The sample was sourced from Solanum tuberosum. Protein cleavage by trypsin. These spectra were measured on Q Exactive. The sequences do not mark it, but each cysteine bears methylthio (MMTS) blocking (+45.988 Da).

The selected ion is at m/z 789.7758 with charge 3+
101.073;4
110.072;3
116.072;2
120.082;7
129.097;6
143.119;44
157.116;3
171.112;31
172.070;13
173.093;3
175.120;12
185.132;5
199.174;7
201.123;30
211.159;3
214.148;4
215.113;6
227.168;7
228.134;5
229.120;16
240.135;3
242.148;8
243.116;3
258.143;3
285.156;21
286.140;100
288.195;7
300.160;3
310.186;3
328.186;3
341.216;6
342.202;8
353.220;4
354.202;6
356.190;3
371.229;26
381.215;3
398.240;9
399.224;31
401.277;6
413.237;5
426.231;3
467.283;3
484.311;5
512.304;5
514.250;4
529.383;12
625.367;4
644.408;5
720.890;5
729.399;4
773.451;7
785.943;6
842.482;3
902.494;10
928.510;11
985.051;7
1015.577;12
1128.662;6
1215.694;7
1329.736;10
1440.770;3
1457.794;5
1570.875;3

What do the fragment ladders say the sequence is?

The precursor ion at m/z 789.7758 carries charge 3+, so its neutral mass is 2366.306 Da.

y series, C-terminal residue first, counted from water plus a proton (19.018):
y1 175.120: +156.102 = R
y 529.383: +354.263 = a stretch that the mass alone does not identify
y 644.408: +115.025 = D
y 773.451: +129.043 = E
y 902.494: +129.043 = E
y 1015.577: +113.083 = L/I
y 1128.662: +113.085 = L/I
y 1215.694: +87.032 = S
y 1329.736: +114.042 = N
y 1457.794: +128.058 = Q
y 1570.875: +113.081 = L/I
Final y -> MH+: 796.44 = a stretch that the mass alone does not identify

b-ion series, N-terminus onward, starting at 1.007 (a proton):
b2 171.112: +170.105 = a gap that fits A + V, or G + L/I (order open)
b3 286.140: +115.028 = D
b4 399.224: +113.084 = L/I
b5 512.304: +113.080 = L/I

b 512.304 plus y 1570.875 differs from the neutral mass plus two protons by 285.14 = a gap that fits E + R, or V + W (order open)

Reading, N- to C-terminus: [gap 170.105]DLL[gap 285.14]LQNSLLEED[gap 354.263]R (unresolved stretches are given as masses). L = Leu or Ile.

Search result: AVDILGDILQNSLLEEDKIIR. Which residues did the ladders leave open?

170.105: AV, 170.106 by calculation
285.14: GDI, 285.132 by calculation
354.263: KII, 354.263 by calculation
Calculated mass 2366.306 Da; observed 2366.306 Da.

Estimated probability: 99%
Peaks accounted for:
- 175.12: y1
- 529.38: y4
- 644.41: y5
- 773.45: y6
- 902.49: y7
- 1015.58: y8
- 1128.66: y9
- 1215.69: y10
- 1329.74: y11
- 1457.79: y12
- 729.40: y12 2+
- 1570.88: y13
- 785.94: y13 2+
- 842.48: y14 2+
- 928.51: y16 2+
- 985.05: y17 2+
- 171.11: b2
- 286.14: b3
- 399.22: b4
- 512.30: b5
- 1440.77: y12-NH3
- 720.89: y12-NH3 2+
- 381.22: b4-H2O
- 143.12: a2
- 258.14: a3
- 371.23: a4
- 484.31: a5
- 201.12: int. SL
- 229.12: int. DI
- 242.15: int. LQ
- 328.19: int. VDI
- 342.20: int. DIL
- 356.19: int. LQN